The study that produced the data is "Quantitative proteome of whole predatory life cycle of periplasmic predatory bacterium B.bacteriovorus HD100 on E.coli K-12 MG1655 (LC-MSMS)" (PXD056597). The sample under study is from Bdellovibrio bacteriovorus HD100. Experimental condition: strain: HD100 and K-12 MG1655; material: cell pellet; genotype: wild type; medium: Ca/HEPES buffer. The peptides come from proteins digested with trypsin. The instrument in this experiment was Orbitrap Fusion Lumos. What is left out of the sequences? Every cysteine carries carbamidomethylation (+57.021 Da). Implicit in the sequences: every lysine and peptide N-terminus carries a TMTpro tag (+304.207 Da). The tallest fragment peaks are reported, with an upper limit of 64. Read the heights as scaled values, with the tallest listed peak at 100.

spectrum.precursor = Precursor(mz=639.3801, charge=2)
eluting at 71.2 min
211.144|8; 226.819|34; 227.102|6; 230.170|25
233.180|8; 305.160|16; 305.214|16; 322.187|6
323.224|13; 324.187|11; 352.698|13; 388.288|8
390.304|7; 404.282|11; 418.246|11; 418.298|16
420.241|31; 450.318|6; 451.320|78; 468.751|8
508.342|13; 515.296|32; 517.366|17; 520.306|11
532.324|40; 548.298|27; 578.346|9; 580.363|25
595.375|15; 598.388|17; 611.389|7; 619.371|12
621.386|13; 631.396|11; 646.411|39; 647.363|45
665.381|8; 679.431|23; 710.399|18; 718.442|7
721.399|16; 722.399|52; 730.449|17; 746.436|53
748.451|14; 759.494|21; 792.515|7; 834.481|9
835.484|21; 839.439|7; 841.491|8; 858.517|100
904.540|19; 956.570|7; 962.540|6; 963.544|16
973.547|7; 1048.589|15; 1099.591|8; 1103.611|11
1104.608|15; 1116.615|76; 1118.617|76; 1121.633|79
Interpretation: DQVVPLFR (high)
Monoisotopic mass: 1276.7464 Da | Cleavages seen: 5 of 7 | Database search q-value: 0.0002 | Protein match: Hypothetical membrane spanning protein (Bd1208, Q6MNN6) | Observed mass: 1276.746 Da
Explained peaks:
| m/z | ion |
|---|---|
| 305.160 | y2-17 |
| 305.214 | intact tag |
| 322.187 | y2 |
| 418.246 | y3-17 |
| 420.241 | b1 |
| 515.296 | y4-17 |
| 520.306 | a2 |
| 532.324 | y4 |
| 548.298 | b2 |
| 619.371 | a3 |
| 631.396 | y5 |
| 647.363 | b3 |
| 718.442 | a4 |
| 746.436 | b4 |
| 841.491 | y7-17 |
| 858.517 | y7 |
| 956.570 | b6 |
Further peaks fit a co-eluting peptide: TTASGLQYIVEK/3 at m/z 640.04, with y1 451.320, b3 578.346, y2 580.363, b4 665.381, y3 679.431, b5 722.399, y4 792.515, b6 835.484, b7 963.544